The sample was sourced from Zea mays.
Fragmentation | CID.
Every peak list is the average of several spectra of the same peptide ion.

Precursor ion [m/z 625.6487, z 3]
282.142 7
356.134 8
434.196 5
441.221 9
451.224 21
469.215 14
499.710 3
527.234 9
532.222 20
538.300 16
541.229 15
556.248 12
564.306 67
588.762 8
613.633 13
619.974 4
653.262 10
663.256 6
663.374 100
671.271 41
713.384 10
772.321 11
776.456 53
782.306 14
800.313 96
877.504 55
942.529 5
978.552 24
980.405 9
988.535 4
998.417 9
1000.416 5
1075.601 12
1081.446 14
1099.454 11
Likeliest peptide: HSMISDEPTTLVIFER
ID confidence: 0.99
Matched intensity: 87% | Stretches of unproven order: H1-M3, F14-R16
Ions assigned: 356.134 b3, 434.196 y3-NH3, 441.221 a4, 451.224 y3, 469.215 b4, 499.710 b9++, 538.300 y9++, 541.229 b10-H2O++, 556.248 b5, 564.306 y4, 653.262 b6-H2O, 663.374 y5, 671.271 b6, 772.321 a7, 776.456 y6, 782.306 b7-H2O, 800.313 b7, 877.504 y7, 978.552 y8, 980.405 b9-H2O, 998.417 b9, 1075.601 y9, 1081.446 b10-H2O, 1099.454 b10